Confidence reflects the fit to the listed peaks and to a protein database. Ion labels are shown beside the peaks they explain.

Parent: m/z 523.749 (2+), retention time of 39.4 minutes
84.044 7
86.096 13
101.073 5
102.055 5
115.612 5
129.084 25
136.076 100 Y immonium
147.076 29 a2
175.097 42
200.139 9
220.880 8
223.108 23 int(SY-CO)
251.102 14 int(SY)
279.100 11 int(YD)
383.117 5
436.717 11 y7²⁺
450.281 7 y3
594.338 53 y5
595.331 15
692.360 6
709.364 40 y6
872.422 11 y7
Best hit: SSYDGSFKR - confident
Modified residues: none
Share of listed intensity explained: 67%
Bond coverage: 4 of 8
Species: Streptococcus pneumoniae
Observed mass: 1045.483 Da

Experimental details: The study's record names Streptococcus pneumoniae TIGR4 and Streptococcus pneumoniae D39. Digestion of the proteins employed trypsin. Spectrometer: Q Exactive HF.